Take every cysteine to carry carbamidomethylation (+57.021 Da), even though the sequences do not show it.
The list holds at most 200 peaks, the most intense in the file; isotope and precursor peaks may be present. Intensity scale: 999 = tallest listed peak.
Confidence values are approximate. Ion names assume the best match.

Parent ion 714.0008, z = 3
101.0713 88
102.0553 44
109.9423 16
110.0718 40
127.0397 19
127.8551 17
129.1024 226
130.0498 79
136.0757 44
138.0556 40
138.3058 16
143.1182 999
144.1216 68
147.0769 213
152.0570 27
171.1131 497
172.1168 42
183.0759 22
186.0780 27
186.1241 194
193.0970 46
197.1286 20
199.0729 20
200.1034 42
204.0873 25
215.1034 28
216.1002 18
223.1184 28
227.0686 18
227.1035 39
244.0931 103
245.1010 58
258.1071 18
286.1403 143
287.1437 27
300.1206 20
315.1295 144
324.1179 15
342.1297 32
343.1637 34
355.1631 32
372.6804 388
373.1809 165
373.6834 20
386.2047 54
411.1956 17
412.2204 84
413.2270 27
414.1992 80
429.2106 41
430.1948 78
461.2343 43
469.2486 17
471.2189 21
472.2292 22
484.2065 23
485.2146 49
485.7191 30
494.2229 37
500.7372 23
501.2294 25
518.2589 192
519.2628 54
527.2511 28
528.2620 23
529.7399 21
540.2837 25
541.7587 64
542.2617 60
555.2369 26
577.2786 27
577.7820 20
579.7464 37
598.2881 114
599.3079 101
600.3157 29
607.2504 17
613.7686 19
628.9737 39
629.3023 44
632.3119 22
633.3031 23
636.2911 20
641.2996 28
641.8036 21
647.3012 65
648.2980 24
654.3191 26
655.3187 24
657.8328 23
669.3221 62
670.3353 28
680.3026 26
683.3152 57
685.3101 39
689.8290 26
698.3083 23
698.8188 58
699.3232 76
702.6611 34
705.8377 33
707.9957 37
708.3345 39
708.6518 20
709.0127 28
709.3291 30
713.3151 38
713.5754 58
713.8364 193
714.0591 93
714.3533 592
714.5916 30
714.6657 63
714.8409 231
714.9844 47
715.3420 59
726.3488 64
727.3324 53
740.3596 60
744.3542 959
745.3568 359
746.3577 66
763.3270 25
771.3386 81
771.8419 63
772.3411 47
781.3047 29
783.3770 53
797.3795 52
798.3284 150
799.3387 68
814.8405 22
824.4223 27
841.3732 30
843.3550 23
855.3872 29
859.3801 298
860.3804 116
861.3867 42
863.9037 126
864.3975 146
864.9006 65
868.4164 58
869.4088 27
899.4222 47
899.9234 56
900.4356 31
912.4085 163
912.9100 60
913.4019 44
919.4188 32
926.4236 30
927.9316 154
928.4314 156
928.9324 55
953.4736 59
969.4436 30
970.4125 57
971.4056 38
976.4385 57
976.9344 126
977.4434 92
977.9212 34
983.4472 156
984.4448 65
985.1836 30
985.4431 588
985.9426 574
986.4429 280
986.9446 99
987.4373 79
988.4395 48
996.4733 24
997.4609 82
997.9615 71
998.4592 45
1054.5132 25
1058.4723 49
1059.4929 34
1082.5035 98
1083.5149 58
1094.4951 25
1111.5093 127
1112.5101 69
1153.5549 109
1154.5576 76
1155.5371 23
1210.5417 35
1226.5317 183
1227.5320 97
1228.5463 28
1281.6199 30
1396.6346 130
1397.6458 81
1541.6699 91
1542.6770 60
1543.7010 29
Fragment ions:
143.12: a(2)
744.35: y(7)
985.44: y(20)²⁺
985.94: y(20)²⁺ M+1
171.11: b(2)
372.68: y(7)²⁺
745.36: y(7) M+1
859.38: y(8)
986.44: y(20)²⁺ M+2
147.08: y(1)
186.12: int GK
518.26: y(5)
373.18: y(7)²⁺ M+1
928.43: y(19)²⁺ M+1
927.93: y(19)²⁺
315.13: y(3)-H2O
286.14: b(3)
1396.63: b(15)
976.93: y(20)-NH3²⁺
863.90: y(17)²⁺
860.38: y(8) M+1
598.29: int PEGKGE
1153.55: b(13)
244.09: int QD
599.31: b(7)
986.94: y(20)²⁺ M+3
1082.50: b(12)
977.44: y(20)-NH3²⁺ M+1
1541.67: y(15)
101.07: imm Q
412.22: int PEGK
997.46: b(21)²⁺
771.34: y(15)²⁺
1397.65: b(15) M+1
414.20: b(5)
130.05: y(1)-NH3
430.19: y(8)²⁺
699.32: b(15)²⁺ M+1
1154.56: b(13) M+1
997.96: b(21)²⁺ M+1
144.12: a(2) M+1
746.36: y(7) M+2
647.30: y(6)
726.35: y(7)-H2O
541.76: b(12)²⁺
771.84: y(15)²⁺ M+1
1542.68: y(15) M+1
542.26: b(12)²⁺ M+1
953.47: b(11)
1083.51: b(12) M+1
698.82: b(15)²⁺
976.44: y(20)-H2O²⁺
970.41: y(9)-NH3
899.92: y(18)²⁺ M+1
928.93: y(19)²⁺ M+2
519.26: y(5) M+1
386.20: a(5)
727.33: y(7)-NH3
485.21: y(9)-H2O²⁺
1058.47: y(10)
899.42: y(18)²⁺
772.34: y(15)²⁺ M+2
998.46: b(21)²⁺ M+2
102.06: imm E
461.23: y(4)
172.12: b(2) M+1
200.10: int AQ
861.39: y(8) M+2
685.31: y(13)-H2O²⁺
708.33: p-H2O³⁺ M+1
227.10: int PE
708.00: p-H2O³⁺
494.22: y(9)²⁺
343.16: b(4)
919.42: y(19)-NH3²⁺
342.13: int DPE
355.16: int PGAE
485.72: y(9)-H2O²⁺ M+1
841.37: y(8)-H2O
1281.62: b(14)
969.44: y(9)-H2O
600.32: b(7) M+1
855.39: y(17)-NH3²⁺
215.10: int VD
641.30: b(14)²⁺
577.28: b(13)²⁺
824.42: b(10)
287.14: b(3) M+1
413.23: int PEGK M+1
689.83: b(15)-H2O²⁺
501.23: y(5)-NH3
1054.51: a(12)
484.21: int PGAEE
632.31: b(14)-H2O²⁺
641.80: b(14)²⁺ M+1
529.74: y(10)²⁺
471.22: b(6)
373.68: y(7)²⁺ M+2
577.78: b(13)²⁺ M+1
258.11: y(2)-H2O
216.10: int QD-CO
324.12: int DPE-H2O
Best candidate: AVDGAGKPGAEEAQDPEGKGEQ
Reliability: 99%
Alternatives: none close
PTMs: none
Molecular formula: C87H138N26O37
Bond coverage: 16 of 21
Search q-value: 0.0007
Protein match: Chromogranin-A (CHGA, P10645)
Location: 276-297
Organism: Homo sapiens
Neutral mass: 2138.981 Da

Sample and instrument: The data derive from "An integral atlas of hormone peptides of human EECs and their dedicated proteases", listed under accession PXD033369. Sampled organism(s): Homo sapiens. Conditions of this sample: genotype: wild type. Proteolytic digestion was not part of the sample preparation. Data were collected on Orbitrap Exploris 480.